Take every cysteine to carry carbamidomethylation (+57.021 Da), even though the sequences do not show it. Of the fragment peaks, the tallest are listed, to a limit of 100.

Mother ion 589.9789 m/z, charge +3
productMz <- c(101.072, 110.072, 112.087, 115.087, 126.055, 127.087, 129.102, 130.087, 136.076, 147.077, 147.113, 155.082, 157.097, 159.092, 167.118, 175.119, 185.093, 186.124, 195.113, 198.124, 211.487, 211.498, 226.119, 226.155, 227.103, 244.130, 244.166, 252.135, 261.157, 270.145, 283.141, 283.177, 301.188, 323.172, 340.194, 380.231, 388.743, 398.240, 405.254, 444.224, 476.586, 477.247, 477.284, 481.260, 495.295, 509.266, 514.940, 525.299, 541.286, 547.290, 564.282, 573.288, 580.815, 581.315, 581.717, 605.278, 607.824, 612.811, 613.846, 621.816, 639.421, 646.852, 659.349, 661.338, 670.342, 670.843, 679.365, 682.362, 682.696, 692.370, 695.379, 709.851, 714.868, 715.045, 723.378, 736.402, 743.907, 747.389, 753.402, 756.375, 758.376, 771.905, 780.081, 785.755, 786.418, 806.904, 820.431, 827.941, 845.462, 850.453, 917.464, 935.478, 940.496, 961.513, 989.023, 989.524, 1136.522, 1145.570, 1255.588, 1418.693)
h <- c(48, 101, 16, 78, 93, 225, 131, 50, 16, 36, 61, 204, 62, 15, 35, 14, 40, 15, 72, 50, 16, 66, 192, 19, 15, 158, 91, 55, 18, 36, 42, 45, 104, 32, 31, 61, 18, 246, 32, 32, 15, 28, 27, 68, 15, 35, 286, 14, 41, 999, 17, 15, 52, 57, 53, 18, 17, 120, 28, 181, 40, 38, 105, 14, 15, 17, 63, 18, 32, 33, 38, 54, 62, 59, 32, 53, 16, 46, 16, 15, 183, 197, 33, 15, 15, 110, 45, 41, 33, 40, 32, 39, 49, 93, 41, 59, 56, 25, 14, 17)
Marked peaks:
m/z 147.113: y1+ +K
m/z 301.188: y3+ +PG
m/z 398.240: y4+ +P
m/z 340.194: y7++ +PPS
m/z 736.402: y8+ +G
m/z 961.513: y10+ +PQ
m/z 481.260: y10++
m/z 659.349: y14++
m/z 723.378: y15++ +Q
m/z 771.905: y16++ +P
m/z 514.940: y16+++
m/z 820.431: y17++ +P
m/z 547.290: y17+++
m/z 226.119: b3+ +GAP
m/z 323.172: b4+ +P
m/z 129.102: y1-H2O+
m/z 130.087: y1-NH3+
m/z 186.124: y2-H2O+
m/z 283.177: y3-H2O+
m/z 380.231: y4-H2O+
m/z 714.868: y15-NH3++
m/z 444.224: b10-NH3++
m/z 101.072: a2+
m/z 198.124: a3+
m/z 252.135: internal GPP
m/z 283.141: internal PQG
m/z 477.247: internal PQGPP
m/z 564.282: internal PQGPPS
Putative peptide: GAPPQGGNKPQGPPSPPGK
Reliability: 98%
Modifications: none | Chemical formula: C77H122N24O24 | Precursor mass error: +4.8 ppm | Share of listed intensity explained: 48% | Cleavages seen: 10 of 18 | Source protein: Basic salivary proline-rich protein 2 (PRB2, P02812) | Taxon: Homo sapiens

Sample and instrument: Taxon: Homo sapiens. Fragmentation was done with HCD.